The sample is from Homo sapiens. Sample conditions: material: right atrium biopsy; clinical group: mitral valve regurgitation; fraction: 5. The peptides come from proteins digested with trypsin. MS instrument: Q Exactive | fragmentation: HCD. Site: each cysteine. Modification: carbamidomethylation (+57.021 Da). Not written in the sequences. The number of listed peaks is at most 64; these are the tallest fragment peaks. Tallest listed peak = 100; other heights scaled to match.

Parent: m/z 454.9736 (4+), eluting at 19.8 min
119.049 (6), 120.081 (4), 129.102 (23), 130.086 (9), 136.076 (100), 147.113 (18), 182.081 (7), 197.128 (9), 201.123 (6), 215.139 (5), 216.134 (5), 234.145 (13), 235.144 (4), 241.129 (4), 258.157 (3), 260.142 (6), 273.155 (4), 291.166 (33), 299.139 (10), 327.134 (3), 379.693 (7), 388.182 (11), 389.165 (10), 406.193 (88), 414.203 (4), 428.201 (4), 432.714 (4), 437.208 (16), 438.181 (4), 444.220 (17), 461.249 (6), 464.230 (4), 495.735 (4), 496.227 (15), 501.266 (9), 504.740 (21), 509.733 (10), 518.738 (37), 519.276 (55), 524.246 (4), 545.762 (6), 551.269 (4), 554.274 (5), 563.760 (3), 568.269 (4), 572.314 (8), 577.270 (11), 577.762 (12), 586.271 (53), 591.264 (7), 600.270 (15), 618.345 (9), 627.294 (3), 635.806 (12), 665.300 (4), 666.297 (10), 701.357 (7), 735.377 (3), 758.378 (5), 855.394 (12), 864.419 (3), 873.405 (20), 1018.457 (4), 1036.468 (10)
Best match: TRADKEGDYYVLN[+0.9840]GSK
Estimated confidence: 0.99
Modified residues: deamidation on N13
Calculated mass: 1815.8639 Da
Matched intensity: 72%
Cleavages seen: 13 of 15
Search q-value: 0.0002
Species: Homo sapiens
Measured neutral mass: 1815.865 Da
Matched peaks:
136.076 → immonium Y
406.193 → y4
519.276 → y5
518.738 → b9++
291.166 → y3
129.102 → y1-H2O
873.405 → b8
147.113 → y1
444.220 → b4
437.208 → b8++
600.270 → b10++
234.145 → y2
855.394 → b8-H2O
388.182 → y4-H2O
389.165 → y4-NH3
299.139 → int(YY-CO)
1036.468 → b9
509.733 → b9-H2O++
130.086 → y1-NH3
501.266 → y5-H2O
618.345 → y6
572.314 → b5
591.264 → b10-H2O++
701.357 → b6
379.693 → b7++
260.142 → y5++
758.378 → b7
216.134 → y2-H2O
241.129 → b2-NH3
1018.457 → b9-H2O
464.230 → y8-NH3++
428.201 → b8-H2O++
273.155 → y3-H2O
258.157 → b2
327.134 → int(YY)